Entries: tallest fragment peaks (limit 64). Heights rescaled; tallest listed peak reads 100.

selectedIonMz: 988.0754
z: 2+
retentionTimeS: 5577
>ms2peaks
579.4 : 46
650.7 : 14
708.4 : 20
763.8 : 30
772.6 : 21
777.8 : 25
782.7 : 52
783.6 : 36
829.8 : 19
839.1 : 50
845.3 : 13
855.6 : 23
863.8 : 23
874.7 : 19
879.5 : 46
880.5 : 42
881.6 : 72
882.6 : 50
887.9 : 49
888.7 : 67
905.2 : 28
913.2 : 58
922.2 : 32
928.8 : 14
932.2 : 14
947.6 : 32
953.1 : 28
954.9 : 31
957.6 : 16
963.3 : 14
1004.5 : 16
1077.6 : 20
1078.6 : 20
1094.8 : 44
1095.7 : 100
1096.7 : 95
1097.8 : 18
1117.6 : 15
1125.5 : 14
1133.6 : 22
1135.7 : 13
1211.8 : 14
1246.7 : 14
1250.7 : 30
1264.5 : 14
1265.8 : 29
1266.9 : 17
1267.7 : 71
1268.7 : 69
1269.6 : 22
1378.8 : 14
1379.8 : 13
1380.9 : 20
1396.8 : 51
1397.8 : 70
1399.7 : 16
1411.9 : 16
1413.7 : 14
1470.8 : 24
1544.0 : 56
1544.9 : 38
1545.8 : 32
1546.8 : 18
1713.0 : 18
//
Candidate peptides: {"AEVK[Label:2H(4)]FEGDTLVNR[Label:13C(6)]IELK[Label:2H(4)]": "99%"}
Chemical formula: C81[13C]6H137[2H]8N23O28 | Calculated monoisotopic mass: 1974.1333 Da | Precursor mass error: +1.5 ppm | Matched intensity: 41% | Bonds covered: 7 of 16 | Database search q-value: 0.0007 | Protein: Green fluorescent protein (GFP, P42212) | Observed mass: 1974.136 Da
Fragment matches: 782.7 (y6); 881.6 (y7); 1095.7 (y9); 1267.7 (y11); 1396.8 (y12); 1544.0 (y13); 772.6 (y13(2+)); 579.4 (b5); 708.4 (b6); 1094.8 (b10); 913.2 (b16(2+)); 1250.7 (y11-NH3); 1378.8 (y12-H2O); 963.3 (b9-H2O); 1077.6 (b10-NH3 or y9-H2O); 882.6 (y7+i); 1268.7 (y11+i); 1379.8 (y12-H2O+i); 1544.9 (y13+i)

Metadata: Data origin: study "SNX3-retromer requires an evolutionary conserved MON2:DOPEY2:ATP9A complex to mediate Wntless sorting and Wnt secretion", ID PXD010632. Sample source (organism): Homo sapiens. Sample details: strain: RPE-1; material: cell lysate; extract: GFP nanotrap immunoprecipitation; silac channels: GFP (light), GFP-SNX3 (medium), GFP-SNX12 (heavy). For digestion, trypsin was used. MS/MS on LTQ Orbitrap Velos, fragmentation by CID. Expect fragment mass errors of up to 0.5 m/z.